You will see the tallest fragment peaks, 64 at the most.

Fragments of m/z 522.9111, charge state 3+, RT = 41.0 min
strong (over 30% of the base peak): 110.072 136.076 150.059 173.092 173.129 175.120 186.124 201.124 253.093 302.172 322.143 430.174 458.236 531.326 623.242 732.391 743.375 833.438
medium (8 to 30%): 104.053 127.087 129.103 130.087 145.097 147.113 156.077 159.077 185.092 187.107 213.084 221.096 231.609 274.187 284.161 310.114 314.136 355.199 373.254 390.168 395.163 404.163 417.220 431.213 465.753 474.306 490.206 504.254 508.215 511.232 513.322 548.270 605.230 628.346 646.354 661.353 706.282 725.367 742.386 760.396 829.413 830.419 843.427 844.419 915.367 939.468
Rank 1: HN[Ammonia-loss]GPTDTTNDGTVVR
Certainty: 0.70
Fragment assignments:
110.07: immonium H
175.12: y1
274.19: y2
314.14: internal PTD
373.25: y3
395.16: b8-H2O^2
404.16: b8^2
474.31: y4
490.21: b5
513.32: y5-H2O
531.33: y5
605.23: b6
628.35: y6-H2O
646.35: y6
706.28: b7
742.39: y7-H2O
743.38: y7-NH3
760.40: y7
843.43: y8-H2O
844.42: y8-NH3

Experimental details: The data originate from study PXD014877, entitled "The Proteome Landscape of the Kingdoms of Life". Experimental condition: organism: Gallus gallus; fraction: high-pH fraction 7. Peptides were generated by digestion with trypsin. Instrument = Q Exactive; fragmentation = HCD.